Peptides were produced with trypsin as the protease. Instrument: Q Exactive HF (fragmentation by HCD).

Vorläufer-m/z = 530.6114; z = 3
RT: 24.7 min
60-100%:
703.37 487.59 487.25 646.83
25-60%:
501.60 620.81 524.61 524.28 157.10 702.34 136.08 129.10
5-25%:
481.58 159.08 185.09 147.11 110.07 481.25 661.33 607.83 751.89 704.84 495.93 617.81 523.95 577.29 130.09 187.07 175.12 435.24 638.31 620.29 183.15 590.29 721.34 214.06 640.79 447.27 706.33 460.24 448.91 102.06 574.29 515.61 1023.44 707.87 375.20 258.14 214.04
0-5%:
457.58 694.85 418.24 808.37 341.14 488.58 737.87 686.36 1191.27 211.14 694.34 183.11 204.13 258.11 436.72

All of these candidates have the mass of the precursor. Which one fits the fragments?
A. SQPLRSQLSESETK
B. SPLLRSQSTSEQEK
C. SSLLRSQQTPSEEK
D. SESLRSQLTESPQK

Selected: B, SPLLRSQSTSEQEK. In terms of matched b and y ions, the counts are 2 for A, 10 for B, 2 for C and 2 for D.

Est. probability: 0.99
Peak identities:
y12++: 703.37
y11++: 646.83
y13+++: 501.60
prec-H2O+++: 524.61
a2+: 157.10
y1-H2O+: 129.10
b2+: 185.09
y1+: 147.11
y13++: 751.89
y1-NH3+: 130.09
b8++: 435.24
y11-NH3++: 638.31
y5+: 620.29
y10++: 590.29
y6+: 721.34
imm E: 102.06
y2-H2O+: 258.14
y12-NH3++: 694.85
y7+: 808.37